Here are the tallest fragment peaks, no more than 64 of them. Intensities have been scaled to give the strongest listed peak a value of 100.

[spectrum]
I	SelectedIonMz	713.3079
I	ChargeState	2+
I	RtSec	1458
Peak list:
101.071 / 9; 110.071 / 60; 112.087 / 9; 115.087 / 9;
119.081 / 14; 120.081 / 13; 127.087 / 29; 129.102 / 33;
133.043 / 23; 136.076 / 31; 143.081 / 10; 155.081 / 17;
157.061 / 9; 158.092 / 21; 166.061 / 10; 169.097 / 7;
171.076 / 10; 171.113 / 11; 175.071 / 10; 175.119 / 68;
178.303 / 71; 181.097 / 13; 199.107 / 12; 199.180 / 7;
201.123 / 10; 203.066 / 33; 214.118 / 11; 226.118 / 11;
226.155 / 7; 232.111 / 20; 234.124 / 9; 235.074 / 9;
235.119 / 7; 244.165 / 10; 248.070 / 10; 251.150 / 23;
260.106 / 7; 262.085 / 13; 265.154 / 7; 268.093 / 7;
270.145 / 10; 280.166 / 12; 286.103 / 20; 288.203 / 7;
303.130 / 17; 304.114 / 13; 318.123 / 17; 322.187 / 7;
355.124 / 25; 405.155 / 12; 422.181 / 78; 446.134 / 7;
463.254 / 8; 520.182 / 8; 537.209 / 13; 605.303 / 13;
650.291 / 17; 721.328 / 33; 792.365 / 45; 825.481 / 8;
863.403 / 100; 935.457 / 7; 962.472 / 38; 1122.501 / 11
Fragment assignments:
* 863.40 = y8
* 422.18 = y3
* 175.12 = y1
* 792.37 = y7
* 962.47 = y9
* 721.33 = y6
* 203.07 = b2
* 133.04 = C(cam) immonium
* 158.09 = y1-NH3
* 286.10 = b3-H2O
* 232.11 = int. C[Carbamidomethyl]V-CO
* 650.29 = y5
* 318.12 = y2-NH3
* 537.21 = y4
* 262.09 = int. TC[Carbamidomethyl]
* 304.11 = b3
* 405.16 = y3-NH3
* 1122.50 = y10
* 171.11 = int. VA
* 214.12 = int. AAA
* 143.08 = int. AA
* 175.07 = a2
* 248.07 = int. SC[Carbamidomethyl]
* 112.09 = R-NH3 immonium
* 115.09 = int. AA-CO
* 520.18 = y4-NH3
* 260.11 = int. C[Carbamidomethyl]V
* 446.13 = b4-H2O
Possible peptides:
* SDTC[Carbamidomethyl]VAAALDSC[Carbamidomethyl]R 99%
Chemical formula: C54H92N18O23S2 | Calculated mass: 1424.6024 Da | Explained intensity: 54% | Bond coverage: 10 of 12 | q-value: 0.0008 | Measured neutral mass: 1424.601 Da | Residues the ladder does not order: S1-D2, S11-C12

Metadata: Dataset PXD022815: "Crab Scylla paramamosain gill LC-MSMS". Sample from Scylla paramamosain. For digestion, trypsin was used. MS instrument: Orbitrap Fusion Lumos | fragmentation: HCD.